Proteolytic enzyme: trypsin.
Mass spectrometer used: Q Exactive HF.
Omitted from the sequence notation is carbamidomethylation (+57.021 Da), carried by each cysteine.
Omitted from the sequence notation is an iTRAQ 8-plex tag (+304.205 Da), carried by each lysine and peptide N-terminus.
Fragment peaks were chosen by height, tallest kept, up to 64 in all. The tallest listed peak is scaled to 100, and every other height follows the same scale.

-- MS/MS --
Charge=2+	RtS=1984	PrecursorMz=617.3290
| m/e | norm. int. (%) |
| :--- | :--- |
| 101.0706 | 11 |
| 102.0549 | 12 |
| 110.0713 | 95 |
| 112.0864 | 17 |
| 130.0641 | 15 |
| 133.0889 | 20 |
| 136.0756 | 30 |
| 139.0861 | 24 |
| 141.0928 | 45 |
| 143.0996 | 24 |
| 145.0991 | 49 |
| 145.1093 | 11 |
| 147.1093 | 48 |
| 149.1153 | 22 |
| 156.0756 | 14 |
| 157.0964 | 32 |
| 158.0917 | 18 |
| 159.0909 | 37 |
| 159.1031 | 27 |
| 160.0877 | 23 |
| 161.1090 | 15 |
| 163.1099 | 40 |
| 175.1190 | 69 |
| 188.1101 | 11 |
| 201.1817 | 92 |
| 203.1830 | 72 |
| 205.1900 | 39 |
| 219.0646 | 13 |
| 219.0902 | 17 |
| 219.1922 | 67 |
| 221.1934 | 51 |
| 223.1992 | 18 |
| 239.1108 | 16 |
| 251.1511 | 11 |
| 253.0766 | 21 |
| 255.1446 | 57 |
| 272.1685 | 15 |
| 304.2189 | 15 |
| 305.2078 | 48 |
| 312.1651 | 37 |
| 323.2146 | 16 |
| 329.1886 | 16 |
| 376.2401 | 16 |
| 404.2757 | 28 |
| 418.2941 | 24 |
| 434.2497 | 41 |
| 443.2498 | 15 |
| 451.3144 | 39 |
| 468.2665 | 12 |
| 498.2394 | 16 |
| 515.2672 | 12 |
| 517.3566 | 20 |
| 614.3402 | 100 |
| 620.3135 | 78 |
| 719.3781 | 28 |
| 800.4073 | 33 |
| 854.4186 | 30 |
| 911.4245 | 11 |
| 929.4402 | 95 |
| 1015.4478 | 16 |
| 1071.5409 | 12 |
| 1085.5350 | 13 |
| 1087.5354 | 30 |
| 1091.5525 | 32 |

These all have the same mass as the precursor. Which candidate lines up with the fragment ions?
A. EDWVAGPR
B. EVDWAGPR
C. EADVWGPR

EADVWGPR, listed as C. Series b and y, matched ions: 5 for A, 5 for B and 9 for C.

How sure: high
Peak labels:
- 614.3402: y5
- 620.3135: b3
- 175.1190: y1
- 255.1446: y2-NH3
- 305.2078: tag ion
- 434.2497: b1
- 159.0909: immonium W
- 312.1651: y3-NH3
- 800.4073: y7
- 719.3781: b4
- 158.0917: y1-NH3
- 112.0864: immonium R-NH3
- 498.2394: y4-NH3
- 329.1886: y3
- 272.1685: y2
- 102.0549: immonium E
- 515.2672: y4